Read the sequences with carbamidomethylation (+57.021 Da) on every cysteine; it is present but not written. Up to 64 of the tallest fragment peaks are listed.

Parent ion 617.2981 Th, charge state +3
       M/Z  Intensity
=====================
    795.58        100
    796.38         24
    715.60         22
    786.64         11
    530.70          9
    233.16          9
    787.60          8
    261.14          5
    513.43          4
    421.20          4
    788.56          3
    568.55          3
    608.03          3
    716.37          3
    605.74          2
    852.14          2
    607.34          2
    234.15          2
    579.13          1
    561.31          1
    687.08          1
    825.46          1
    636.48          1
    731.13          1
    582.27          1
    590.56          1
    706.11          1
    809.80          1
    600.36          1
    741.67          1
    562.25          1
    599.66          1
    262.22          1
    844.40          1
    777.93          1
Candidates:
  FICGTMDIHKELEEK: 99%
Modifications: only the fixed ones
Calculated monoisotopic mass: 1848.8750 Da
Share of listed intensity explained: 70%
Bond coverage: 3 of 14
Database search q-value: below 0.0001
Precursor neutral mass: 1848.872 Da
Order not shown by the fragments: F1-I2, G4-D7, I8-K15
What each peak is: 795.58 = y13(2+); 715.60 = y12(2+); 786.64 = y13-H2O(2+); 530.70 = y13(3+); 233.16 = a2; 261.14 = b2; 513.43 = y8(2+); 421.20 = b3

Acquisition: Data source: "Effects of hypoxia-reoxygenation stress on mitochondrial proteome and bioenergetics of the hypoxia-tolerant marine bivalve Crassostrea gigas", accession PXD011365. Taxonomy: Magallana gigas. Sample details: material: gill mitochondria; extract: phosphoprotein-enriched mitochondrial proteins. The peptides come from proteins digested with trypsin. Fragmentation used: CID. Fragment m/z values are accurate only to about 0.5.